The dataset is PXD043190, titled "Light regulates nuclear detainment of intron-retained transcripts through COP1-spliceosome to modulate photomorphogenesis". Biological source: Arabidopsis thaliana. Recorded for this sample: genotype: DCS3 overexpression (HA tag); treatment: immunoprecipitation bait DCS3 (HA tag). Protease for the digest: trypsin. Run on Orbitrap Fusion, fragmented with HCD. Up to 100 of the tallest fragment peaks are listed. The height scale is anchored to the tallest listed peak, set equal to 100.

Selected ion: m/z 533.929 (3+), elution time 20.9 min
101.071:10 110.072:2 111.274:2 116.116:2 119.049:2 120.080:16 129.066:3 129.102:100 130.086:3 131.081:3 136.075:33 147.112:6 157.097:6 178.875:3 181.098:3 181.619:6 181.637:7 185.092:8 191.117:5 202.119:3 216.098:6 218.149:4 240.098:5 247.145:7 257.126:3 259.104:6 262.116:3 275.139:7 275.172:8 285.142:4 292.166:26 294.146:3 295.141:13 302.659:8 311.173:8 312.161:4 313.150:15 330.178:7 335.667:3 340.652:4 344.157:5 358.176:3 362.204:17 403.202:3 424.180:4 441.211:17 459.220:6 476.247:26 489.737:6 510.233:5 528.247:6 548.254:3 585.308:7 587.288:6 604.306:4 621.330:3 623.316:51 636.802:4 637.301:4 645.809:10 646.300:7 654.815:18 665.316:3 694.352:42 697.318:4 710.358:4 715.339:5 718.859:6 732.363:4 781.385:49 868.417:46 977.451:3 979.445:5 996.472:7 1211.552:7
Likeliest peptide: YKPSQQSSAFNSGAK, 0.99
Modified residues: none | Elemental formula: C69H106N20O24 | Theoretical neutral mass: 1598.7689 Da | Explained intensity: 85% | Bond coverage: 13 of 14 | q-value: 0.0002 | Observed mass: 1598.765 Da | Residues whose order the peaks leave open: F10-N11
Fragment annotation:
y(1)	147.112
y(2)	218.149
y(3)	275.172
y(4)	362.204
y(6)	623.316
y(6)^2	312.161
y(7)	694.352
y(8)	781.385
y(9)	868.417
y(10)	996.472
y(12)	1211.552
y(13)^2	654.815
y(14)^2	718.859
b(2)	292.166
b(4)	476.247
b(5)	604.306
b(5)^2	302.659
b(6)	732.363
b(9)	977.451
y(1)-H2O	129.102
y(1)-NH3	130.086
y(10)-NH3	979.445
y(10)-H2O^2	489.737
y(13)-H2O^2	645.809
y(13)-NH3^2	646.300
y(14)-NH3^2	710.358
b(2)-NH3	275.139
b(4)-NH3	459.220
b(5)-NH3	587.288
b(5)-NH3^2	294.146
b(6)-NH3	715.339
b(6)-NH3^2	358.176
parent-NH3^3	528.247
int(GA)	129.066
int(PS-CO)	157.097
int(PS)	185.092
int(SQ)	216.098
int(QQ)	257.126
int(NSG)	259.104
int(FN)	262.116
int(PSQ-H2O)	295.141
int(PSQ)	313.150
int(SQQ)	344.157
int(PSQQ)	441.211
Imm-Q	101.071
Imm-F	120.080
Imm-Y	136.075